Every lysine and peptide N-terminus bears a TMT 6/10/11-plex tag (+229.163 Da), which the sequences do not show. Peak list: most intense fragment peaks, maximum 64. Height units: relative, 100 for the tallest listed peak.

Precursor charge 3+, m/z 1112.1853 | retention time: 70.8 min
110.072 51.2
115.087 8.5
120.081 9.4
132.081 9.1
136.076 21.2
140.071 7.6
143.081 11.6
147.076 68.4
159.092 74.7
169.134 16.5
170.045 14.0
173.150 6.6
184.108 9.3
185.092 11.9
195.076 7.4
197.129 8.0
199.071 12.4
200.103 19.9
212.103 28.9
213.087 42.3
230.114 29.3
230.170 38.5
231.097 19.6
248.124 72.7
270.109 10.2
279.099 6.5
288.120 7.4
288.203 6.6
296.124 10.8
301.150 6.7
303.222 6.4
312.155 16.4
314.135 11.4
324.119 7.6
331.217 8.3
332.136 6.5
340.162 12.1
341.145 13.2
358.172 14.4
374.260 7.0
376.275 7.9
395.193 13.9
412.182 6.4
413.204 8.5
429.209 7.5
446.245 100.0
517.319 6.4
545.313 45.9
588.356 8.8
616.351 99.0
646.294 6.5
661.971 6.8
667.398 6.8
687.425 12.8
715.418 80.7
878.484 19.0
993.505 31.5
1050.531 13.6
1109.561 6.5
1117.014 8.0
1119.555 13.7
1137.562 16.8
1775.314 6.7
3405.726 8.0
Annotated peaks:
147.076  y1 +Q
248.124  y2 +T
331.217  b1 +T
446.245  b2 +D
545.313  b3 +V
616.351  b4 +A
715.418  b5 +V
878.484  b6 +Y
993.505  b7 +D
1050.531  b8 +G
1137.562  b9 +S
1117.014  b18++
230.114  y2-H2O
231.097  y2-NH3
358.172  y3-H2O
429.209  y4-H2O
1119.555  b9-H2O
303.222  a1
517.319  a3
588.356  a4
687.425  a5
1109.561  a9
115.087  int(AA-CO)
143.081  int(AA)
169.134  int(PV-CO)
185.092  int(PD-CO)
197.129  int(PV)
200.103  int(AQ)
213.087  int(PD)
270.109  int(DTA-H2O)
279.099  int(YD)
288.120  int(DTA)
296.124  int(PDT-H2O)
301.150  int(AQT)
312.155  int(PVD)
314.135  int(PDT)
413.204  int(DTPV)
110.072  H immonium
136.076  Y immonium
159.092  W immonium
230.170  tag ion
Potential peptides: {"TDVAVYDGSWTEWGSHPDTPVDTAAAQTQ": 0.90}
PTMs: only the fixed ones; Formula: C143[13C]4H213N36[15N]O52; Share of listed intensity explained: 83%; Bond coverage: 12 of 28; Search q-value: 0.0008; Protein: Sulfurtransferase (KIW84_010268, A0A9D4YKE6); Location: 349-377

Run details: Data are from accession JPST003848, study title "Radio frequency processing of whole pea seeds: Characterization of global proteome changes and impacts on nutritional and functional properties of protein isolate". Organism of origin: Lathyrus oleraceus subsp. oleraceus. Recorded for this sample: material: seed protein isolate. enzyme=trypsin. Fragmentation: HCD; instrument: Q Exactive.